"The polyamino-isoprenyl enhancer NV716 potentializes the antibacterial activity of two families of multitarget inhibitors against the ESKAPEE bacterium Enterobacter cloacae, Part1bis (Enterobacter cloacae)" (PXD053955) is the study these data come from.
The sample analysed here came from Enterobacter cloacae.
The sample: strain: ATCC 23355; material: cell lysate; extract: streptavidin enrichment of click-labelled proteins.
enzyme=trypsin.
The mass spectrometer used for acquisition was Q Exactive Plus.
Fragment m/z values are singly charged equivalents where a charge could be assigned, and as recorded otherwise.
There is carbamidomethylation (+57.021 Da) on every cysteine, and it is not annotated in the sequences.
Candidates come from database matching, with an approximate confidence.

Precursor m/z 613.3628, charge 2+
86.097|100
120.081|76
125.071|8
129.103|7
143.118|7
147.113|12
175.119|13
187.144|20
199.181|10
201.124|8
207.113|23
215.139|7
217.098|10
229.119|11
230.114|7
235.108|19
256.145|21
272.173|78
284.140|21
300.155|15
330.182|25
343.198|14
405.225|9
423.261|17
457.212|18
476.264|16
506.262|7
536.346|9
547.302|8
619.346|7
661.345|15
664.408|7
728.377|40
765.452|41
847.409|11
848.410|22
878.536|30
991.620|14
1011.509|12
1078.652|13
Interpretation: FSLLTQIYIK, very strong, 99%
Molecular formula: C60H96N12O15; Calculated mass: 1224.7118 Da; Share of listed intensity explained: 58%; Bonds covered: 8 of 9; Protein: SEC-C domain-containing protein (HWQ14_16325, A0A7H8UI14); Residues: 568-577; Observed mass: 1224.711 Da; Order not shown by the fragments: Y8-I9
What each peak is: 86.097 imm L/I; 120.081 imm F; 129.103 y_1-18; 147.113 y_1; 187.144 int(LT-28); 201.124 int(SL); 207.113 a_2; 215.139 int(LT); 217.098 b_2-18; 230.114 int(TQ); 235.108 b_2; 330.182 b_3-18; 343.198 int(LTQ); 423.261 y_3; 506.262 int(TQIY); 536.346 y_4; 664.408 y_5; 765.452 y_6; 878.536 y_7; 991.620 y_8; 1078.652 y_9